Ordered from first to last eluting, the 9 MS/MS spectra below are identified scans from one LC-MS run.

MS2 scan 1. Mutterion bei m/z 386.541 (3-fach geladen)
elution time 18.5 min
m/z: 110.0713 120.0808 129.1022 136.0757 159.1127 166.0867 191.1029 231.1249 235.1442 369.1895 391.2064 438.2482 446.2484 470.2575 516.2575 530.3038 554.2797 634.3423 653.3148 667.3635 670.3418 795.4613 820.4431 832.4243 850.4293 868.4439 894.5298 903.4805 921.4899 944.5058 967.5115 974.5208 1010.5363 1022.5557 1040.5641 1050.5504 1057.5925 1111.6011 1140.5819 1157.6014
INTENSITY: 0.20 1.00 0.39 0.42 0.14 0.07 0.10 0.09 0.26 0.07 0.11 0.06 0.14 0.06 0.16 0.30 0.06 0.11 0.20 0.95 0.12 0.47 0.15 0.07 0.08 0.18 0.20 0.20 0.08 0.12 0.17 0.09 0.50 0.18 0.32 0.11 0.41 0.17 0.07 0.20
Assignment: FPRDHKSVTA (prob. 99%)
Peaks accounted for: {"immonium H": 110.0713, "immonium F": 120.0808, "y2": 191.1029, "PRD internal": 369.1895, "b6 2+": 391.2064, "b4": 516.2575, "PRDHK internal": 634.3423, "b5": 653.3148, "b7-H2O": 850.4293, "b7": 868.4439, "b8": 967.5115, "y9": 1010.5363, "b9-H2O": 1050.5504, "p": 1157.6014}

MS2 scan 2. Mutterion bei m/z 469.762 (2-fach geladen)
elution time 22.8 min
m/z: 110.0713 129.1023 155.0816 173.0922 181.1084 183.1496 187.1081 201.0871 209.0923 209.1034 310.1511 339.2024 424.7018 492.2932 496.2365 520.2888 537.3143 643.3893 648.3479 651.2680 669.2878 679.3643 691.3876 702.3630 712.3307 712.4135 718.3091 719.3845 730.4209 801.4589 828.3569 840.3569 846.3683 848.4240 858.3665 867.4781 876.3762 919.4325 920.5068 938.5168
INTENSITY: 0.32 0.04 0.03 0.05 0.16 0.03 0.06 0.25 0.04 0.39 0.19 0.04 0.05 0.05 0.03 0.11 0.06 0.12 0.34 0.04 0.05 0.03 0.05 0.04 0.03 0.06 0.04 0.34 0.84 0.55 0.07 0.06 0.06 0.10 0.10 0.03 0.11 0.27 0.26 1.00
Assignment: HASGIGRVAA (prob. 90%)
Peaks accounted for: {"immonium H": 110.0713, "a2": 181.1084, "b2": 209.1034, "y7": 643.3893, "b7": 679.3643, "y8-H2O": 712.4135, "y8": 730.4209, "y9": 801.4589, "p": 938.5168}

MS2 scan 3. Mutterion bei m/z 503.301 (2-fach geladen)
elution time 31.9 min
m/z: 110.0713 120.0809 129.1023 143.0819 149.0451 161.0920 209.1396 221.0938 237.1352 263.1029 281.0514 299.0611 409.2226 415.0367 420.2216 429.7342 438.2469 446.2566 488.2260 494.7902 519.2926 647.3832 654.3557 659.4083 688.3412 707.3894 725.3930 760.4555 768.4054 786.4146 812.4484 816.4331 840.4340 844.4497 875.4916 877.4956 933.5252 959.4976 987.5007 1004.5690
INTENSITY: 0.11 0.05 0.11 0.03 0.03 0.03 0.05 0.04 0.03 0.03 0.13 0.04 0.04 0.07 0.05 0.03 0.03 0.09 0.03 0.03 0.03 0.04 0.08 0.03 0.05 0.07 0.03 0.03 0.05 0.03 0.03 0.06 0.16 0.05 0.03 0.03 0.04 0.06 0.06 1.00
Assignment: KSKTTITNL (prob. 90%)
Peaks accounted for: {"p-NH3 2+": 494.7902, "b6": 659.4083, "b7": 760.4555, "y8": 877.4956}
Apparently also in the isolation window: STKSIHANF, 2+, precursor 502.76. Ions: y4 488.2260, b6 654.3557, y6 688.3412, b7 725.3930, y7 816.4331

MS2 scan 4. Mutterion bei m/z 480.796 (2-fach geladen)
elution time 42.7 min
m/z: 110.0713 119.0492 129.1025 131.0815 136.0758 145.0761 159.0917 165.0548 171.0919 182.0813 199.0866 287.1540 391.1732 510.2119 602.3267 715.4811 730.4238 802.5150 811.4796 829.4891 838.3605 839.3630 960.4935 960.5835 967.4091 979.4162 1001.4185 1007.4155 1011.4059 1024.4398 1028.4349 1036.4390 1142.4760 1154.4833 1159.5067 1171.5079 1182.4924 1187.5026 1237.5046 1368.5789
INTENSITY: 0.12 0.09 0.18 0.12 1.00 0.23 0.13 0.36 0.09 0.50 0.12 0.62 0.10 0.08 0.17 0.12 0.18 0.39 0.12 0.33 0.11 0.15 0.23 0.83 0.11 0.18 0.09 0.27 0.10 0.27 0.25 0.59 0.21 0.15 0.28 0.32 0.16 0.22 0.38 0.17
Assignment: ASSRSLKVL (prob. 90%)
Peaks accounted for: {"a2": 131.0815, "b6": 602.3267, "y6": 715.4811, "b7": 730.4238, "y7": 802.5150, "b8-H2O": 811.4796, "b8": 829.4891, "p": 960.5835}

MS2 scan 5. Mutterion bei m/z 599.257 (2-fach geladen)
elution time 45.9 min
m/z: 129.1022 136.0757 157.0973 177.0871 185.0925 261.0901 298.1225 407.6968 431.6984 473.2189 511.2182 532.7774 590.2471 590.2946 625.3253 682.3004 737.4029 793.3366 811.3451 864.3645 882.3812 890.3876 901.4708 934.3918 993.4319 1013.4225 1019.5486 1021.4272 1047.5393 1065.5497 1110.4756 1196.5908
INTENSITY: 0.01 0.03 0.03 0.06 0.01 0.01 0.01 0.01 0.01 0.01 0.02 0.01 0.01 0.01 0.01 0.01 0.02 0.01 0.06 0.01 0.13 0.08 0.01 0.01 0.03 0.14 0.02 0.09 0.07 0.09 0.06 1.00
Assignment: SPMAERSMMSA (prob. 99%)
Peaks accounted for: {"a2": 157.0973, "y2": 177.0871, "b2": 185.0925, "b3-H2O": 298.1225, "b9 2+": 511.2182, "p-H2O 2+": 590.2471, "y6": 682.3004, "y7-H2O": 793.3366, "y7": 811.3451, "y8-H2O": 864.3645, "y8": 882.3812, "b8": 890.3876, "a9": 993.4319, "y9": 1013.4225, "b9": 1021.4272, "y10": 1110.4756}

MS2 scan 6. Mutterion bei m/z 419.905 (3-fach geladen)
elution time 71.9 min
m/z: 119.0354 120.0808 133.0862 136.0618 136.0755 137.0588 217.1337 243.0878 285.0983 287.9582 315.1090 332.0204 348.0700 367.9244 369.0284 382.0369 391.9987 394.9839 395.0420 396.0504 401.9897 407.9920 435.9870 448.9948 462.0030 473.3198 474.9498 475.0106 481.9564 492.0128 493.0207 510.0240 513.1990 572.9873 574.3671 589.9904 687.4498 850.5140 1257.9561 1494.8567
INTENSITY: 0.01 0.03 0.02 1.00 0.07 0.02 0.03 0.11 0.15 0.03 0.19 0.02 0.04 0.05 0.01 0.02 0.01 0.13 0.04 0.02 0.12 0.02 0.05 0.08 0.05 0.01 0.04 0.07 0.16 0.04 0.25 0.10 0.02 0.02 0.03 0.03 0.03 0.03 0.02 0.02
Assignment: YPFYLTVKRA (prob. 90%)
Peaks accounted for: {"immonium F": 120.0808, "immonium Y": 136.0755, "y4": 473.3198, "y5": 574.3671, "y6": 687.4498, "y7": 850.5140}

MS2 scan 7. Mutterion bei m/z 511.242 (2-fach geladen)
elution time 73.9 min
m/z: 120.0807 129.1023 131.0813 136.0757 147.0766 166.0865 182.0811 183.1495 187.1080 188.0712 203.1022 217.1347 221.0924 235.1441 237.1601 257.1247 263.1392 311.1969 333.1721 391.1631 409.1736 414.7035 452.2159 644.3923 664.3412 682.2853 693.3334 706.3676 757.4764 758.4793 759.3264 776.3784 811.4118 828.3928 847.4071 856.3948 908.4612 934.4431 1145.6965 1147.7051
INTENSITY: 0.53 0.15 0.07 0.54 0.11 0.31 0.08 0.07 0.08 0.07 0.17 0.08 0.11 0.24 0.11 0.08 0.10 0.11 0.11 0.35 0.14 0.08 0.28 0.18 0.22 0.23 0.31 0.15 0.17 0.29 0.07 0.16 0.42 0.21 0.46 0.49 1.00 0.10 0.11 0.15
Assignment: SSASRGFYF (prob. 99%)
Peaks accounted for: {"immonium F": 120.0807, "immonium Y": 136.0757, "a2": 147.0766, "y1": 166.0865, "b7": 693.3334, "y6": 776.3784, "y7": 847.4071, "b8": 856.3948, "y8": 934.4431}

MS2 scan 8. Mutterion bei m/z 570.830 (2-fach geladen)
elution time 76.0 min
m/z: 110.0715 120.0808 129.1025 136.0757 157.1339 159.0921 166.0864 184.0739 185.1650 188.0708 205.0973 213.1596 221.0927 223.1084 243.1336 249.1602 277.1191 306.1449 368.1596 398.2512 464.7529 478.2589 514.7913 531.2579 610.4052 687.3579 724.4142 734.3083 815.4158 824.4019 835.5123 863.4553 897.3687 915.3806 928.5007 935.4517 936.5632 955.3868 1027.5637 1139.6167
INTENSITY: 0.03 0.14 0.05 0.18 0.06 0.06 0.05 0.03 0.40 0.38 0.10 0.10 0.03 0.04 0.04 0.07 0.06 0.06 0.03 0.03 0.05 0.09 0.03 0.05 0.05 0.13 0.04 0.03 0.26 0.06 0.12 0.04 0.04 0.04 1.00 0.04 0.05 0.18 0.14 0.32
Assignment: LVLQRPQTW (prob. 99%)
Peaks accounted for: {"immonium W": 159.0921, "a2": 185.1650, "y1": 205.0973, "b2": 213.1596, "y2": 306.1449, "LQR internal": 398.2512, "y7 2+": 464.7529, "y4": 531.2579, "b5": 610.4052, "y5": 687.3579, "y6": 815.4158, "b7": 835.5123, "y7": 928.5007, "b8": 936.5632, "y8": 1027.5637}

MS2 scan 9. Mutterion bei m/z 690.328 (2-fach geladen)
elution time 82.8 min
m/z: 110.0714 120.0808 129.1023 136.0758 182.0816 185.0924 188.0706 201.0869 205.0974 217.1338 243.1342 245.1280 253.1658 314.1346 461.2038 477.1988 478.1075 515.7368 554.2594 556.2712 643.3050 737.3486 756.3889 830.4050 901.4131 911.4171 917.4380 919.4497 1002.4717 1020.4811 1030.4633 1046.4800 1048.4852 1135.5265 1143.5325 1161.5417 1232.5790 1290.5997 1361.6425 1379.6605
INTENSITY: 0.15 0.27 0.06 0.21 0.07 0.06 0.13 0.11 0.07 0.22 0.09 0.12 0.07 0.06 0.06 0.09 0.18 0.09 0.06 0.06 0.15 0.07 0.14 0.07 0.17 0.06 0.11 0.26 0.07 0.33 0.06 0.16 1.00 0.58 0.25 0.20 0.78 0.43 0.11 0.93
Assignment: FPSEYLSSHLEA (prob. 99%)
Peaks accounted for: {"immonium H": 110.0714, "immonium F": 120.0808, "immonium Y": 136.0758, "PS internal": 185.0924, "y2-H2O": 201.0869, "a2": 217.1338, "LE internal": 243.1342, "b2": 245.1280, "PSE internal": 314.1346, "b4": 461.2038, "PSEY internal": 477.1988, "b9-H2O 2+": 515.7368, "y5": 556.2712, "y6": 643.3050, "b6": 737.3486, "y7": 756.3889, "b8": 911.4171, "y8": 919.4497, "a9": 1020.4811, "b9-H2O": 1030.4633, "b9": 1048.4852, "y10": 1135.5265, "y11": 1232.5790, "b11": 1290.5997}

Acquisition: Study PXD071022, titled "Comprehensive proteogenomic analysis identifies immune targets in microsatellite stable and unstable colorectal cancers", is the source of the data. The origin of the sample is Homo sapiens. Sample conditions: material: primary tumor tissue (colon); clinical group: colorectal adenocarcinoma; extract: HLA class I peptides (W6/32 immunoprecipitation). Protease treatment was omitted before the peptides were measured. Acquisition instrument: Orbitrap Ascend.